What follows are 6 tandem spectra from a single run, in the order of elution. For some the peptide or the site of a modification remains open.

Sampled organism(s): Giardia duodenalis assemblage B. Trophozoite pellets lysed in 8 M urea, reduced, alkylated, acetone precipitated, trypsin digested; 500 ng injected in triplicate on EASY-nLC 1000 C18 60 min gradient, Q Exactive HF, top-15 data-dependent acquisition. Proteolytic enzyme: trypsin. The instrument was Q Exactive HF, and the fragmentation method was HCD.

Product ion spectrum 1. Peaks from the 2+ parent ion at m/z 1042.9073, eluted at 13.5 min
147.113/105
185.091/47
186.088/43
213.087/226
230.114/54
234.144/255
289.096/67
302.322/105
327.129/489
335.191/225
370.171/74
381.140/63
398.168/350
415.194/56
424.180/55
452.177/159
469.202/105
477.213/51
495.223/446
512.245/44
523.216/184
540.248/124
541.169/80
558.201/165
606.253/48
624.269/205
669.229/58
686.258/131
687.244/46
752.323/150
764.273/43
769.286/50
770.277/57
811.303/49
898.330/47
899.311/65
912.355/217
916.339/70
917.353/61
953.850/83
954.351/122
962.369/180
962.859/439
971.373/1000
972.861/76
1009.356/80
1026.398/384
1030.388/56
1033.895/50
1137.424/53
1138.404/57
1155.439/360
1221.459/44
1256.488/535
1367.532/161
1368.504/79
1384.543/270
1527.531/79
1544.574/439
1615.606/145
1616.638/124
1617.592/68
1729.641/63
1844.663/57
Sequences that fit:
- AAPDNAC[+57.0215]QTENC[+57.0215]QEC[+57.0215]TSK picked at isotope +1	99%
Modified residues: carbamidomethylation on C7, carbamidomethylation on C12 and carbamidomethylation on C15
Matched intensity: 81%
Cleavages seen: 16 of 17
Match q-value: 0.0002
Order not fixed by the main ion series: none
Identified fragments: y1 = 147.113, internal-PD-CO = 185.091, internal-NA = 186.088, internal-PD = 213.087, internal-QT = 230.114, y2 = 234.144, internal-C[+57.0215]Q = 289.096, internal-PDN = 327.129, y3 = 335.191, internal-APDN = 398.168, b5-NH3 = 452.177, b5 = 469.202, y4-H2O = 477.213, y4 = 495.223, b6-NH3 = 523.216, internal-PDNAC[+57.0215] = 558.201, y5-H2O = 606.253, y5 = 624.269, internal-PDNAC[+57.0215]Q = 686.258, y6 = 752.323, y12-NH3++ = 764.273, b8-NH3 = 811.303, y7 = 912.355, y16-H2O++ = 962.369, y16-NH3++ = 962.859, y16++ = 971.373, y8 = 1026.398, parent-NH3++ = 1033.895, y9-H2O = 1137.424, y9-NH3 = 1138.404, y9 = 1155.439, y10 = 1256.488, y11-NH3 = 1367.532, y11 = 1384.543, y12 = 1544.574, y13 = 1615.606, y14 = 1729.641, y15 = 1844.663

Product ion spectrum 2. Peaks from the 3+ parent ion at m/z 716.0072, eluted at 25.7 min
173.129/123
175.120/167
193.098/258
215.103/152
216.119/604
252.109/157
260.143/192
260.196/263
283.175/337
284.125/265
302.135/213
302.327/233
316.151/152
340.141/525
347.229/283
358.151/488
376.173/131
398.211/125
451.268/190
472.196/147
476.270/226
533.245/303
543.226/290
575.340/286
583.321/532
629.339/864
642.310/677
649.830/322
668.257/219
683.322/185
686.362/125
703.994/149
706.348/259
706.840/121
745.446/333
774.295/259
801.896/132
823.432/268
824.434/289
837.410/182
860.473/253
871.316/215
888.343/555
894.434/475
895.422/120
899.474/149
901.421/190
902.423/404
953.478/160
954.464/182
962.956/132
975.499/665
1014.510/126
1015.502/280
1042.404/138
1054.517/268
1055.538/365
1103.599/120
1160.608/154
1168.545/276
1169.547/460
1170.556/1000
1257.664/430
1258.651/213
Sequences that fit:
- GYHNAC[+57.0215]ANPGKDDGIVESLK picked at isotope +1	99%
Modified residues: carbamidomethylation on C6
Matched intensity: 50%
Cleavages seen: 15 of 19
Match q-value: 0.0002
Order not fixed by the main ion series: G1-Y2, C6-A7, G14-I15, L19-K20
Identified fragments: a2 = 193.098, internal-HN = 252.109, y2 = 260.196, internal-PGK = 283.175, internal-VES = 316.151, b3-H2O = 340.141, y3 = 347.229, b3 = 358.151, b4 = 472.196, y4 = 476.270, b5 = 543.226, y5 = 575.340, y12++ = 629.339, y18+++ = 642.310, y13++ = 686.362, y7 = 745.446, b7 = 774.295, y15++ = 801.896, y16++ = 837.410, y8 = 860.473, b8-NH3 = 871.316, b8 = 888.343, y17++ = 894.434, y18++ = 962.956, y9 = 975.499, b10 = 1042.404, y10 = 1103.599, y11 = 1160.608, y12 = 1257.664

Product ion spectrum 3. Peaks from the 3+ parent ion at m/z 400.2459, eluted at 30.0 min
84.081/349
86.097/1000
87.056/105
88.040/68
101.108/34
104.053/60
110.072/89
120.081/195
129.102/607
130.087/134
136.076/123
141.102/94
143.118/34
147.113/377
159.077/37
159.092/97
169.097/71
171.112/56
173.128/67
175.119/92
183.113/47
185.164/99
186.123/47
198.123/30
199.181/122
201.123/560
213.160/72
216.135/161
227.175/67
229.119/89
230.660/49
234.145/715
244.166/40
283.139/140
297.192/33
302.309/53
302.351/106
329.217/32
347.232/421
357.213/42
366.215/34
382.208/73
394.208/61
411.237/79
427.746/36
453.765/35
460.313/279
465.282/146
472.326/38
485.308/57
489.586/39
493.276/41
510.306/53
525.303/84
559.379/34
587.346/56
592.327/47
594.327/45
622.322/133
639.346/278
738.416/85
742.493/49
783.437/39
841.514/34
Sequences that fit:
- DLKPANVLISK picked at isotope +1	99%
Modified residues: none
Matched intensity: 78%
Cleavages seen: 8 of 10
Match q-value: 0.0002
Order not fixed by the main ion series: D1-L2, P4-A5
Identified fragments: immonium K-NH3 = 84.081, immonium L/I = 86.097, immonium N = 87.056, a1 = 88.040, immonium K = 101.108, y1-H2O = 129.102, y1-NH3 = 130.087, internal-PA-CO = 141.102, y1 = 147.113, internal-PA = 169.097, internal-VL-CO = 185.164, internal-LI-CO = 199.181, a2 = 201.123, internal-VL = 213.160, y2-H2O = 216.135, internal-LI = 227.175, b2 = 229.119, y4++ = 230.660, y2 = 234.145, internal-PAN = 283.139, internal-KPA = 297.192, a3 = 329.217, y3 = 347.232, b3 = 357.213, internal-PANV = 382.208, internal-KPAN = 411.237, y4 = 460.313, y9++ = 485.308, b5 = 525.303, y5 = 559.379, b6-NH3 = 622.322, b6 = 639.346, b7 = 738.416, y8 = 841.514

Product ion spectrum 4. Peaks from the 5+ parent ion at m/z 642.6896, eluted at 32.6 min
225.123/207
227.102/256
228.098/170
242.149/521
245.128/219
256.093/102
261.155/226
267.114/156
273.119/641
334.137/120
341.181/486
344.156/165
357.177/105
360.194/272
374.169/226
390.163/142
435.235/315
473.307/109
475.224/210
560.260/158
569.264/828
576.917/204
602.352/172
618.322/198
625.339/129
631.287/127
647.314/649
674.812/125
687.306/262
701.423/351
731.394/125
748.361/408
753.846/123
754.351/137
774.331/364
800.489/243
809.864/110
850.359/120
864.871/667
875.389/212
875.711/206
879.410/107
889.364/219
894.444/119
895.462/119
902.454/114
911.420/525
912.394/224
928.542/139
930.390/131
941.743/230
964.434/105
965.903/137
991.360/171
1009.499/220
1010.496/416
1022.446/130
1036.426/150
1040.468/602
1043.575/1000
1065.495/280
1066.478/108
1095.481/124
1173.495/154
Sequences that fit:
- SNALAQGEEHQLAMPGHTYHFDSPDDQGR picked at isotope +1	98%
Modified residues: none
Matched intensity: 29%
Cleavages seen: 14 of 28
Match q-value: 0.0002
Order not fixed by the main ion series: S1-A3, A5-Q6, G7-Q11, P15-Y19, P24-D25, Q27-R29
Identified fragments: a3 = 245.128, b3-NH3 = 256.093, b3 = 273.119, y6++ = 344.156, y3 = 360.194, y4 = 475.224, y15+++ = 576.917, b12-NH3++ = 631.287, y6 = 687.306, y7 = 774.331, y15++ = 864.871, y23+++ = 875.389, y8 = 889.364, y16++ = 930.390, y25+++ = 941.743, y17++ = 965.903, y18++ = 1022.446, y9 = 1036.426, y10 = 1173.495

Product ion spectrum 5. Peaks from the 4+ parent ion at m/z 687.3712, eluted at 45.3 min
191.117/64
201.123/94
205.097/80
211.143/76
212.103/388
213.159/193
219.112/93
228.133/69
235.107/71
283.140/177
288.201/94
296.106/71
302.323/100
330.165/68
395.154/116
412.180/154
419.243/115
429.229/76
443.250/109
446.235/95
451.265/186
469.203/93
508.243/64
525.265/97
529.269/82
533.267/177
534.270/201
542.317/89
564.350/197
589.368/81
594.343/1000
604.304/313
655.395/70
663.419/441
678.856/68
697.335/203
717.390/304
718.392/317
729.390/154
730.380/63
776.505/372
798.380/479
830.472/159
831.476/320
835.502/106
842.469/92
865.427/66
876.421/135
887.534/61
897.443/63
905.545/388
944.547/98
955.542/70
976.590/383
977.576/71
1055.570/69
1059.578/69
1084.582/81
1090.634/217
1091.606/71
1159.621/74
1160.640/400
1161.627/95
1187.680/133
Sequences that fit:
- KLLYALNAEGEC[+57.0215]QGLELISIHSASK picked at isotope +2	60%
- none of these	40%
Identified fragments: y5 = 529.269, b5 = 589.368, y7 = 729.390, y8 = 842.469, b8 = 887.534, y9 = 955.542, b10-H2O = 1055.570, y10 = 1084.582

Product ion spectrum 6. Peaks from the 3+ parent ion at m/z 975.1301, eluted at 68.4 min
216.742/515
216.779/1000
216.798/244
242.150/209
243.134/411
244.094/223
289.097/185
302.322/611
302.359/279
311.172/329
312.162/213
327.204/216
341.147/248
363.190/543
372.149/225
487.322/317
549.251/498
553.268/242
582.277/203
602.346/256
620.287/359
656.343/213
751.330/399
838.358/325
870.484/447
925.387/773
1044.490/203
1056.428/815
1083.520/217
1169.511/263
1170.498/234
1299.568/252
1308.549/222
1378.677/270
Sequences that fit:
- AIANEAGAYFFLLNGAEIMSSMAGESEK picked at isotope +2	80%
- AIANEAGAYFFLLN[+0.9840]GAEIMSSMAGESEK picked at isotope +1	5%
- none of these	15%
Deamidation and a 13C precursor both add about 1 Da.
Identified fragments for the first candidate: y3 = 363.190, internal-NEAG = 372.149, y5 = 549.251, b6-NH3 = 553.268, y6 = 620.287, y7 = 751.330, y8 = 838.358, y9 = 925.387, y10 = 1056.428, y11 = 1169.511